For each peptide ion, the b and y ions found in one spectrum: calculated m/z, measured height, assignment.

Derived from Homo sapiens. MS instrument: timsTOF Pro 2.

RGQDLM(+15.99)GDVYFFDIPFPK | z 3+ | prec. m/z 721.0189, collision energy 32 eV
> 445.195,89 "b8++"
> 457.215,100 "b4"
> 488.287,58 "y4"
> 570.299,59 "b5"
> 716.398,87 "y6"
> 863.466,15 "y7"
> 889.383,42 "b8"
> 988.452,58 "b9"
> 1010.535,64 "y8"
> 1151.515,92 "b10"
> 1173.598,46 "y9"

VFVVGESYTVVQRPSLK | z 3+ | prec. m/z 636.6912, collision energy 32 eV
> 247.144,46 "b2"
> 346.213,63 "b3"
> 444.282,8 "y4"
> 514.317,42 "y9++"
> 600.383,23 "y5"
> 639.364,27 "y11++"
> 718.377,40 "b7"
> 728.441,46 "y6"
> 732.396,44 "y13++"
> 732.896,100 "b13++"
> 781.930,50 "y14++"
> 827.510,51 "y7"
> 831.465,40 "y15++"
> 904.999,27 "y16++"
> 926.578,48 "y8"
> 982.488,40 "b9"
> 1027.626,68 "y9"
> 1277.721,57 "y11"
> 1463.785,28 "y13"

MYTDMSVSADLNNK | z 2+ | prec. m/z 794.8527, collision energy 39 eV
> 511.186,61 "b4"
> 603.310,99 "y5"
> 761.379,100 "y7"
> 947.479,51 "y9"
> 1078.520,65 "y10"
> 1193.547,33 "y11"
> 1294.594,49 "y12"

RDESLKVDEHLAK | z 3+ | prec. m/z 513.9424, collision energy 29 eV
> 218.150,55 "y2"
> 272.135,17 "b2"
> 365.198,57 "b6++"
> 401.178,44 "b3"
> 406.219,39 "y7++"
> 414.732,67 "b7++"
> 468.293,34 "y4"
> 488.210,86 "b4"
> 597.336,60 "y5"
> 601.294,60 "b5"
> 605.297,89 "b10++"
> 634.846,67 "y11++"
> 661.839,71 "b11++"
> 697.357,70 "b12++"
> 712.362,80 "y6"
> 729.389,100 "b6"
> 811.431,51 "y7"
> 939.526,65 "y8"
> 1072.527,60 "b9"

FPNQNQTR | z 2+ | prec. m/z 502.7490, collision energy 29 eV
> 245.128,65 "b2"
> 276.167,83 "y2"
> 359.171,72 "b3"
> 404.225,98 "y3"
> 487.230,99 "b4"
> 518.268,69 "y4"
> 646.327,69 "y5"
> 760.370,100 "y6"
> 830.379,79 "b7"
> 857.422,63 "y7"

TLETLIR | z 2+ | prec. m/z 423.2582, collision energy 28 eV
> 288.203,100 "y2"
> 401.287,50 "y3"
> 502.335,81 "y4"
> 631.377,69 "y5"
> 744.461,66 "y6"

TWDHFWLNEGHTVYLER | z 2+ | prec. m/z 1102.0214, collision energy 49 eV
> 540.220,78 "b4"
> 687.289,57 "b5"
> 780.425,55 "y6"
> 873.368,54 "b6"
> 917.484,81 "y7"
> 974.505,44 "y8"
> 986.452,100 "b7"
> 1103.548,37 "y9"

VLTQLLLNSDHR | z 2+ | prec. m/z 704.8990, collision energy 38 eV
> 312.178,96 "y2"
> 427.205,54 "y3"
> 442.266,63 "b4"
> 514.237,33 "y4"
> 555.350,49 "b5"
> 628.280,73 "y5"
> 668.434,53 "b6"
> 741.364,100 "y6"
> 781.518,64 "b7"
> 854.448,92 "y7"
> 967.532,84 "y8"
> 1095.591,37 "y9"
> 1196.638,20 "y10"

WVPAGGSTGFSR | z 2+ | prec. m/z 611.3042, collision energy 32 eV
> 466.241,20 "y4"
> 568.288,43 "b6"
> 711.342,38 "y7"
> 768.363,67 "y8"
> 839.401,37 "y9"
> 936.453,100 "y10"

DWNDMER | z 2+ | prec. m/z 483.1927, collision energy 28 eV
> 302.114,28 "b2"
> 416.156,49 "b3"
> 435.202,58 "y3"
> 531.183,33 "b4"
> 550.229,54 "y4"
> 664.272,100 "y5"